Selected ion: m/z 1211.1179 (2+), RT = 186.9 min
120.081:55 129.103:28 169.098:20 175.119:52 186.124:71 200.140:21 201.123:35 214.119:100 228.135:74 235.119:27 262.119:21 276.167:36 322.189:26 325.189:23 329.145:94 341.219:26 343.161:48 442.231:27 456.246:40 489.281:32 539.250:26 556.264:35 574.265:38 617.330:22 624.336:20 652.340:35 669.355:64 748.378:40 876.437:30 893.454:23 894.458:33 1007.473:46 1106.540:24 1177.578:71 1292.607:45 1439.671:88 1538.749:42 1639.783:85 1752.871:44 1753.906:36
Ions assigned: 214.12 [b2], 329.15 [b3], 1439.67 [y12], 1639.78 [y14], 228.14 [int LN], 1177.58 [y10], 186.12 [a2], 669.36 [b6], 120.08 [immonium F], 175.12 [y1], 343.16 [int DLN], 1007.47 [y8], 1292.61 [y11], 1752.87 [y15], 1538.75 [y13], 456.25 [int DLNL], 748.38 [y6], 276.17 [y2], 556.26 [b5], 652.34 [b6-NH3], 201.12 [int TV], 489.28 [y4], 876.44 [y7], 442.23 [b4], 341.22 [int LNL], 539.25 [b5-NH3], 1106.54 [y9], 617.33 [y5], 200.14 [int LN-CO]
Putative IDs:
- NVDLNLLTVFDAVMQMQNVTR (high)
Formula: C104H173N29O33S2
Calculated mass: 2420.2192 Da
Cleavages seen: 18 of 20
Taxon: Proteus mirabilis
Observed mass: 2420.221 Da
Order not fixed by the main ion series: N1-V2, N18-V19

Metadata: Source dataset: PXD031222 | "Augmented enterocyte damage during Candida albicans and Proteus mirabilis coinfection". The study covers Candida albicans and Proteus mirabilis HI4320. enzyme=trypsin. The instrument in this experiment was Q Exactive HF.